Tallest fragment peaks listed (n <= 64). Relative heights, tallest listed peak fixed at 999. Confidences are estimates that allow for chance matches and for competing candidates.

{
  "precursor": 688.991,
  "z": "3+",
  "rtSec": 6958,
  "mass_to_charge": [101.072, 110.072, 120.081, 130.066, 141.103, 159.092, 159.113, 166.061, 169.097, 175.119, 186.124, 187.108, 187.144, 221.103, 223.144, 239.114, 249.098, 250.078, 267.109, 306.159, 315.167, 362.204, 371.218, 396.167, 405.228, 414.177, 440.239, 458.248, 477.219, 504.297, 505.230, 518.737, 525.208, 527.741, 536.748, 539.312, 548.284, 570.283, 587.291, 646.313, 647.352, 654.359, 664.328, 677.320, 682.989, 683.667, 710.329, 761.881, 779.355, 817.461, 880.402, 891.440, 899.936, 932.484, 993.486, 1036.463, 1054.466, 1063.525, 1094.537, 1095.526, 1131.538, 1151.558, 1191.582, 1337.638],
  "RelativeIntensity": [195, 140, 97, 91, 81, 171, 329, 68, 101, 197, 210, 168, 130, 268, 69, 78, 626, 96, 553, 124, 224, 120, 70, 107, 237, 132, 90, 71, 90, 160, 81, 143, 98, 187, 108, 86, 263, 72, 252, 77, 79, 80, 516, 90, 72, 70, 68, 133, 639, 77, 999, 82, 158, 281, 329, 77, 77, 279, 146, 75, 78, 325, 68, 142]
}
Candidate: EHFEK(cam)WGTLTDC(cam)VVMR (good)
Mods: carbamidomethylation on K5 and carbamidomethylation on C12
Chemical formula: C90H137N25O27S2
Calculated monoisotopic mass: 2063.9557 Da
Intensity explained: 61%
Cleavages seen: 14 of 15
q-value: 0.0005
Fragment annotation: imm H = 110.07, imm F = 120.08, imm W = 159.09, y1 = 175.12, a2 = 239.11, b2-H2O = 249.10, b2 = 267.11, y2 = 306.16, int EK(cam) = 315.17, b3-H2O = 396.17, y3 = 405.23, b3 = 414.18, b7-H2O 2+ = 477.22, y4 = 504.30, b4-H2O = 525.21, b8-H2O 2+ = 527.74, b8 2+ = 536.75, y5 = 664.33, p-H2O 3+ = 682.99, b5-H2O = 710.33, y12 2+ = 761.88, y6 = 779.36, y7 = 880.40, y14 2+ = 899.94, y8 = 993.49, b8-H2O = 1054.47, y9 = 1094.54, y10 = 1151.56, y11 = 1337.64

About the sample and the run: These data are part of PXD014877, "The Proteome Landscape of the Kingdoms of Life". Experimental condition: organism: Gallus gallus; fraction: high-pH fraction 7. Digested with trypsin. Acquisition details: instrument Q Exactive, fragmentation HCD.